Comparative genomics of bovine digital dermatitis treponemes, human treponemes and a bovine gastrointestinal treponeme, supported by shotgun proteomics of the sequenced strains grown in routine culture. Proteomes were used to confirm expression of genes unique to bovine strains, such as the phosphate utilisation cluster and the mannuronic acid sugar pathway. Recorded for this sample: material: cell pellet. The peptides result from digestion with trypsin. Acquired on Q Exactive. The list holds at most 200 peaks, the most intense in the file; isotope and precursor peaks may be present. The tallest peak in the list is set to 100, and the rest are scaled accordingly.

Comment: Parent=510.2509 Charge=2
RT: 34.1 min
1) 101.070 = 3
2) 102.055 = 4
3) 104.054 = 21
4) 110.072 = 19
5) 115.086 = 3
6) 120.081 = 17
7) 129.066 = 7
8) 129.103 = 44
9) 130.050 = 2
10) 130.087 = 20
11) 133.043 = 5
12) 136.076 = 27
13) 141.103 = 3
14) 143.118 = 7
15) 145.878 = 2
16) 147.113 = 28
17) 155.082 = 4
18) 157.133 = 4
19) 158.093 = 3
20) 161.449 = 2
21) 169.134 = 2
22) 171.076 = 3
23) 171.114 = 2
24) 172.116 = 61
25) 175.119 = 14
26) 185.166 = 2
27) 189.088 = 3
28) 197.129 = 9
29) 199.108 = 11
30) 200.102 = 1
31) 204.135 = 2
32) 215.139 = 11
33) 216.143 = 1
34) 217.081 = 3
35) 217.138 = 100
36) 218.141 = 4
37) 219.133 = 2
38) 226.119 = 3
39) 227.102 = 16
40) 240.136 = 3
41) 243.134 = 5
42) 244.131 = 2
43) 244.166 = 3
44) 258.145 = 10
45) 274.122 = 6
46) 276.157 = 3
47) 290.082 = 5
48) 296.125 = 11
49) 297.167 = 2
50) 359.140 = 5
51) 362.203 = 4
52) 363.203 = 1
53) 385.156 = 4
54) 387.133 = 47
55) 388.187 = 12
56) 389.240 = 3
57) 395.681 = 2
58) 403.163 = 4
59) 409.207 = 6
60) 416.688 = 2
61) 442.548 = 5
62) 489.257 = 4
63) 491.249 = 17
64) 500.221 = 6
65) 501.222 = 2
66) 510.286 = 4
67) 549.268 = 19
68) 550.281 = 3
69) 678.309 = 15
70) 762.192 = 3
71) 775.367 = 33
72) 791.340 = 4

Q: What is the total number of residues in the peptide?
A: The peptide is 8 residues long.

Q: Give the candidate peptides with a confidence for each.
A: MIPEC(+57.02)IEK [0.99]

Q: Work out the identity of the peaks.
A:
  102.055 E immonium
  104.054 M immonium
  129.103 y1-H2O
  130.087 y1-NH3
  133.043 C(cam) immonium
  147.113 y1
  217.138 a2
  218.141 a2 iso1
  258.145 y2-H2O
  276.157 y2
  385.156 int EC(+57.02)I-H2O
  387.133 int PEC(+57.02)
  388.187 y6++
  389.240 y3
  403.163 int EC(+57.02)I
  500.221 int IPEC(+57.02)
  501.222 int IPEC(+57.02) iso1
  549.268 y4
  678.309 y5
  775.367 y6

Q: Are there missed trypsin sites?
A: No missed cleavages.

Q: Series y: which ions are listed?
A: y1, y2, y3, y4, y5 and y6.

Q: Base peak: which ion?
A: The peak at m/z 217.138 is a2: the first 2 residues (MI), charge 1+, minus CO.

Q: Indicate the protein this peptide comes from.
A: Ribulose-phosphate 3-epimerase (rpe, A0A0B7GT17, Treponema phagedenis), residues 150 to 157.